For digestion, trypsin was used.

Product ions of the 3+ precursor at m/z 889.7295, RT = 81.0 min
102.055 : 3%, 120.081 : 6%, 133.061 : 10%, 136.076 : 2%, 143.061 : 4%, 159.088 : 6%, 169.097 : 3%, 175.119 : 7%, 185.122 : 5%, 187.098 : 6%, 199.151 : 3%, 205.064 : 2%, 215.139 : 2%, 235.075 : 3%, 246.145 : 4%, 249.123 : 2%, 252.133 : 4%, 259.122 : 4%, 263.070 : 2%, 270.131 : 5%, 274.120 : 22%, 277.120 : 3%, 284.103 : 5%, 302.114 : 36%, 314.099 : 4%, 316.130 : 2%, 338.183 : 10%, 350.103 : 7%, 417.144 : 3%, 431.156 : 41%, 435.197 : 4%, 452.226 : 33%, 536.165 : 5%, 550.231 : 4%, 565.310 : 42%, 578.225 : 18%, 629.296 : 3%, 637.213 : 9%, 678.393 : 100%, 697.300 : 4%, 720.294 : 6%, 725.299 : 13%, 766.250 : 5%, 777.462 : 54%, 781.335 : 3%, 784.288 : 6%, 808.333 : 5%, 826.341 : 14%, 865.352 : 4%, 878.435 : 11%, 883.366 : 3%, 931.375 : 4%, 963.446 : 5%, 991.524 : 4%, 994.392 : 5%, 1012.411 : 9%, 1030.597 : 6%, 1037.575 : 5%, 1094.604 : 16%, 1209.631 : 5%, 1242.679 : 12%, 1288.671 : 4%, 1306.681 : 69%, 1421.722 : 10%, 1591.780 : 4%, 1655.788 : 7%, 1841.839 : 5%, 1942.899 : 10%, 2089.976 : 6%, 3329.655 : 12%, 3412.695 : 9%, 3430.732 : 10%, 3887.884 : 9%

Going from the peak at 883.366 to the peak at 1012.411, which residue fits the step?
The step is 129.045; glutamate (E) has residue mass 129.043 and matches it.

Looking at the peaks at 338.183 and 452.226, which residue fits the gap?
Gap: 114.043 | Match: asparagine (N) | Residue mass: 114.043

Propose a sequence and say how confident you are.
DWEFFTGESM(+15.99)DPDGM(+15.99)LVLLNYR
Probability: 0.99
Alternatives: none in contention

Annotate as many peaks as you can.
mz,ion
175.119,y1
338.183,y2
452.226,y3
565.310,y4
678.393,y5
777.462,y6
1037.575,y8
1094.604,y9
1209.631,y10
1306.681,y11
1421.722,y12
1655.788,y14
1841.839,y16
1942.899,y17
2089.976,y18
302.114,b2
431.156,b3
578.225,b4
725.299,b5
826.341,b6
883.366,b7
1012.411,b8
435.197,y3-17
1242.679,y11-64
1288.671,y11-18
1591.780,y14-64
284.103,b2-18
808.333,b6-18
865.352,b7-18
994.392,b8-18
274.120,a2
550.231,a4
697.300,a5
205.064,internal GM(+15.99)
235.075,internal SM(+15.99)
249.123,internal FT
263.070,internal M(+15.99)D
277.120,internal EF
316.130,internal WE
350.103,internal SM(+15.99)D
417.144,internal PDGM(+15.99)
629.296,internal PDGM(+15.99)LV
102.055,imm(E)
120.081,imm(F)
136.076,imm(Y)

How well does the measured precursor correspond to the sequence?
The calculated m/z comes out at 889.7296, for an error of -0.1 ppm.

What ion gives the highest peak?
m/z 678.393 corresponds to y5, i.e. the last 5 residues (LLNYR), charge 1+.

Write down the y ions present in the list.
y1, y2, y3, y4, y5, y6, y8, y9, y10, y11, y12, y14, y16, y17 and y18.